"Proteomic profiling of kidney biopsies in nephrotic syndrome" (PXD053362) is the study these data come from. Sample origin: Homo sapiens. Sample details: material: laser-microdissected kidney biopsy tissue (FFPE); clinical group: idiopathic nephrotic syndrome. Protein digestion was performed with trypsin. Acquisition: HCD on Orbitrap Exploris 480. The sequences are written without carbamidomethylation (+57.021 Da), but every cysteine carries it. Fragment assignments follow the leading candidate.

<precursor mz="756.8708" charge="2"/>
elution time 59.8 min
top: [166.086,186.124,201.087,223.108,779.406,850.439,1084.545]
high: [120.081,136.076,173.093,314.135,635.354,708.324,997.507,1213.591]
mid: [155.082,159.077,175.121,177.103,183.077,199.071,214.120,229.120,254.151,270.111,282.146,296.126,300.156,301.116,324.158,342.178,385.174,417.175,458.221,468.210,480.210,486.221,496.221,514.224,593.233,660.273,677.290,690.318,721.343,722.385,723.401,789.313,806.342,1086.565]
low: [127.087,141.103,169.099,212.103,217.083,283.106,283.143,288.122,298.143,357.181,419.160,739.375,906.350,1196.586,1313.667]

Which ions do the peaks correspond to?
y1 = 175.121, y5 = 635.354, y6 = 722.385, y7 = 779.406, y8 = 850.439, y9 = 997.507, y10 = 1084.545, y11 = 1213.591, b2 = 201.087, b3 = 300.156, b2-H2O = 183.077, b3-H2O = 282.146, a2 = 173.093, internal-ES-H2O = 199.071, internal-ES = 217.083, internal-VE = 229.120, immonium F = 120.081, immonium Y = 136.076

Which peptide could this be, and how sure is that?
EAVESFAGSPLSYR [confident, 99%]